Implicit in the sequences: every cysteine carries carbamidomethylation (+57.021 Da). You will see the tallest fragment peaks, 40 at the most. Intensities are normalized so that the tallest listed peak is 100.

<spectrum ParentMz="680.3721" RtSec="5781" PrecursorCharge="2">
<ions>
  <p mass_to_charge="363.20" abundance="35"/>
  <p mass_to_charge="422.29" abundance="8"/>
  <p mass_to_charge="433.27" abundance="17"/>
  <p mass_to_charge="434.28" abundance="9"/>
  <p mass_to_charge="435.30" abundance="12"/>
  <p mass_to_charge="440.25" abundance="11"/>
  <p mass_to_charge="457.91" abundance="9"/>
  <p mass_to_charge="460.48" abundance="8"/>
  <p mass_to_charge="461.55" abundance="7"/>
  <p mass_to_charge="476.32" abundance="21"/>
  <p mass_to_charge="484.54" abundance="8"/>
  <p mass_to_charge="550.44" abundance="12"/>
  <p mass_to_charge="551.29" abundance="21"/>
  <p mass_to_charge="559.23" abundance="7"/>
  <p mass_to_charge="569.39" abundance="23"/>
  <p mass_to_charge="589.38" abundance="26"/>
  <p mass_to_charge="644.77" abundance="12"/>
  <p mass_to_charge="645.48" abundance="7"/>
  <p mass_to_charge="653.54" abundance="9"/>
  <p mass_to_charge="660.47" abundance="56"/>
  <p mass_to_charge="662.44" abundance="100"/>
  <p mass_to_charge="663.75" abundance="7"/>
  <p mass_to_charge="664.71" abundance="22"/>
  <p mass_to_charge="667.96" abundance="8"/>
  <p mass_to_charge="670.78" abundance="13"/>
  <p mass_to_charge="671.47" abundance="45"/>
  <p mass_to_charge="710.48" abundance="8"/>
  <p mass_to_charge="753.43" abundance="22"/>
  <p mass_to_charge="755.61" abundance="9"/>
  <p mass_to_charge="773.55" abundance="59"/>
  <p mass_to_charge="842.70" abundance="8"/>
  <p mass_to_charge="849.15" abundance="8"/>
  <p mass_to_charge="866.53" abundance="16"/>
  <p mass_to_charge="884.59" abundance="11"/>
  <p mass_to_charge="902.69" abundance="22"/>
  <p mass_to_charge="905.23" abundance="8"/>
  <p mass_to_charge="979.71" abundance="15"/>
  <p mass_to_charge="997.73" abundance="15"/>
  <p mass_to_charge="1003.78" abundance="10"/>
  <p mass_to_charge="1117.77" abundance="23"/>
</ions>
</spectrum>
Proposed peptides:
* ELNTEIALLSEK	0.99
Formula: C59H102N14O22; Precursor error: +0.2 ppm; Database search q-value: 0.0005; From protein: Uncharacterized protein YfhH (yfhH, O31576); Residues: 12-23; Neutral mass: 1358.730 Da
Peak labels:
  363.20 y3
  476.32 y4
  589.38 y5
  660.47 y6
  773.55 y7
  902.69 y8
  1003.78 y9
  1117.77 y10
  884.59 b8
  997.73 b9
  755.61 y7-H2O
  440.25 b4-H2O
  569.39 b5-H2O
  753.43 b7-H2O
  866.53 b8-H2O
  979.71 b9-H2O
  671.47 precursor-H2O++

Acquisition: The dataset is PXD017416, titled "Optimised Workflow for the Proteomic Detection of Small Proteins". The sample comes from Bacillus subtilis subsp. subtilis str. 168. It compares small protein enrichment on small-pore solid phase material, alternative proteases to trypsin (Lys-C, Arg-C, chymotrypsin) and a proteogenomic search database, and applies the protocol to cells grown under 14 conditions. Cleavage enzyme: trypsin. Method used for fragmentation: CID. Fragment tolerance: 0.5 m/z.